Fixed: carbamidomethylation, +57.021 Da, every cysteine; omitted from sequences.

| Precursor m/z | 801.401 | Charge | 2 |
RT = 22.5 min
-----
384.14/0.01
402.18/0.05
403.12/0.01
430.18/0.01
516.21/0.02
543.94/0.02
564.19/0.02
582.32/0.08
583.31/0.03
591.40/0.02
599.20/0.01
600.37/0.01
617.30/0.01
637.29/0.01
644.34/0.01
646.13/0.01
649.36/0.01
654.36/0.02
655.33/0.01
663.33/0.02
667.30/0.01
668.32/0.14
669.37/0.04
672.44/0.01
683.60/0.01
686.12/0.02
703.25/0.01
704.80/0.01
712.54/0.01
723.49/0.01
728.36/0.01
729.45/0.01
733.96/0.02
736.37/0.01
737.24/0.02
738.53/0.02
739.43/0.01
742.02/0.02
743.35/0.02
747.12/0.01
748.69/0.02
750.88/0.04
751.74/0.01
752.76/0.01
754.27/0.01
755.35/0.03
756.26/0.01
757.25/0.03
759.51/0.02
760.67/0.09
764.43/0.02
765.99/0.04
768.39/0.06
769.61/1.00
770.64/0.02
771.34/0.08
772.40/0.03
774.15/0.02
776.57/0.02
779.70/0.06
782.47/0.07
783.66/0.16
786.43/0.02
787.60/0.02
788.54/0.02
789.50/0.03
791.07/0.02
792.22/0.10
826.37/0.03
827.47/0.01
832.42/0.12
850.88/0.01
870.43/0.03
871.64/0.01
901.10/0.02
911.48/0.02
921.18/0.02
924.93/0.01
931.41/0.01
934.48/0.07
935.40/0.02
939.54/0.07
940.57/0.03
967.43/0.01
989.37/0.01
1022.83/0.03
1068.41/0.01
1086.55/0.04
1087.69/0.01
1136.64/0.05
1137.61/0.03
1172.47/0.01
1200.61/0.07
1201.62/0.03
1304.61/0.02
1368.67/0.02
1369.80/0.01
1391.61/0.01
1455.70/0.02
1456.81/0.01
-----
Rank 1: [Formyl]-RPISADSAIM[Oxidation]NPASK, 0.30; RPIS[Formyl]ADSAIM[Oxidation]NPASK, 0.25
The doubt is over which residue is modified.
Peak assignments for the leading candidate: y4 at 402.18, y6 at 663.33, y9 at 934.48, b6 at 668.32, b7 at 755.35, b8 at 826.37, b9 at 939.54, b10 at 1086.55, b11 at 1200.61, b13 at 1368.67, a9 at 911.48, precursor-H2O 2+ at 792.22, y4 iso1 at 403.12, b6 iso1 at 669.37, b7 iso1 at 756.26, b8 iso1 at 827.47, y9 iso1 at 935.40, b9 iso1 at 940.57, b10 iso1 at 1087.69, b11 iso1 at 1201.62, b13 iso1 at 1369.80

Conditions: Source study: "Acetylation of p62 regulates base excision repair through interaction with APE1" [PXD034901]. Species: Homo sapiens. Sample details: material: cells; genotype: Flag-p62 K264Q (acetylation-mimic) expression; treatment: pull-down bait Flag-p62-K264Q; extract: Flag-M2 affinity purification. Enzyme: trypsin. For these measurements the instrument was LTQ Orbitrap Elite and fragmentation was done by CID. Fragments were measured at unit resolution, so match them within 0.5 m/z.